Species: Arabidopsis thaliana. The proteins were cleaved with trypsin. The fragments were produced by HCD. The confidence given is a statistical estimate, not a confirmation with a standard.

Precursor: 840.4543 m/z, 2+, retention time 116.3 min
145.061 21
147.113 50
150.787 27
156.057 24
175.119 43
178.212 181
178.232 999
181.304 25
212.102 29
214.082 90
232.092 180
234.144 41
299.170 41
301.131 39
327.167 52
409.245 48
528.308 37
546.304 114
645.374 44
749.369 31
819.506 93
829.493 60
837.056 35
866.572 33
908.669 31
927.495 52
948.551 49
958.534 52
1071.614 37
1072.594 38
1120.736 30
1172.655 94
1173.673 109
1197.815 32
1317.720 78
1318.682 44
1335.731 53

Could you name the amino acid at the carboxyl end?
The residue is lysine (K).

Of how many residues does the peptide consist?
Residue count: 15.

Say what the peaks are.
mz,ion
147.11,y1
409.25,y3
546.30,y4
645.37,y5
829.49,y7
958.53,y8
1071.61,y9
1335.73,y11
145.06,b2
232.09,b3
1317.72,y11-H2O
214.08,b3-H2O
327.17,b4-H2O

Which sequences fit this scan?
SGSLYTLEALVHYVK
Match confidence: very high, 99%

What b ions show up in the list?
b2 and b3.